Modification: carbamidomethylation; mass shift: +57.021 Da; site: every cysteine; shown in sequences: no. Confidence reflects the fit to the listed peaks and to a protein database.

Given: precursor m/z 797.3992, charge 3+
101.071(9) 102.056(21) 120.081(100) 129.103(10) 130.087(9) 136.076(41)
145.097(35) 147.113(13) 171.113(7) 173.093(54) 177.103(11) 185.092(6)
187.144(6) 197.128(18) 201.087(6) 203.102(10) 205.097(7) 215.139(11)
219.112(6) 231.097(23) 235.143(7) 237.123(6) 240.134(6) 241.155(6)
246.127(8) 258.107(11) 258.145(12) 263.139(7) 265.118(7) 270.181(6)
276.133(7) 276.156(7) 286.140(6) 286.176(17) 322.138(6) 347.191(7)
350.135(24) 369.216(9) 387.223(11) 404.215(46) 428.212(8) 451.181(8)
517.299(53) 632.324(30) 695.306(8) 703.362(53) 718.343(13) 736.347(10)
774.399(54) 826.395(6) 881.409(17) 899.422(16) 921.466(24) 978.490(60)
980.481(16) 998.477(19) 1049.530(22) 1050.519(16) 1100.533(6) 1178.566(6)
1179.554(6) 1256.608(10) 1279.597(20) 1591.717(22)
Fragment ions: 147.113 = y1 +K, 276.156 = y2 +E, 347.191 = y3 +A, 404.215 = y4 +G, 517.299 = y5 +L, 632.324 = y6 +D, 703.362 = y7 +A, 774.399 = y8 +A, 921.466 = y9 +F, 978.490 = y10 +G, 1049.530 = y11 +A, 1178.566 = y12 +E, 173.093 = b2 +TA, 286.176 = b3 +L, 387.223 = b4 +T, 736.347 = b7 +YGE, 899.422 = b8 +Y, 998.477 = b9 +V, 129.103 = y1-H2O, 130.087 = y1-NH3, 258.145 = y2-H2O, 1100.533 = y21-H2O++, 369.216 = b4-H2O, 718.343 = b7-H2O, 881.409 = b8-H2O, 980.481 = b9-H2O, 145.097 = a2, 171.113 = internal LG, 177.103 = internal GF-CO, 187.144 = internal LT-CO, 197.128 = internal LT-H2O, 201.087 = internal EA, 203.102 = internal TE-CO, 205.097 = internal GF, 215.139 = internal LT, 219.112 = internal FA, 231.097 = internal TE, 235.143 = internal YV-CO, 237.123 = internal TY-CO, 258.107 = internal EAG, 263.139 = internal YV, 265.118 = internal TY, 276.133 = internal AGF, 286.140 = internal DLG, 322.138 = internal TYG, 350.135 = internal YGE, 451.181 = internal TYGE, 102.056 = imm. E, 120.081 = imm. F, 136.076 = imm. Y
Candidate sequences:
1. TALTYGEYVITEAGFAADLGAEK [99%]
Elemental formula: C108H164N24O37
Calculated mass: 2389.1689 Da
Share of listed intensity explained: 88%
Cleavages seen: 18 of 22
Residues whose order the peaks leave open: T1-A2, Y5-E7, I10-T11

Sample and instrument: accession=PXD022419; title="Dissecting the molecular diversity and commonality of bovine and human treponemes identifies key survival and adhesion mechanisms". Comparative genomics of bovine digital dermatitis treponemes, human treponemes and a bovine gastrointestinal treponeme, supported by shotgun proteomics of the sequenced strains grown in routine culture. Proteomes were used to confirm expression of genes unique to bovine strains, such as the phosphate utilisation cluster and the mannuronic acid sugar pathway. Sample details: organism: Treponema pedis; material: cell pellet. Proteins were subjected to digestion with trypsin. Source instrument: Q Exactive.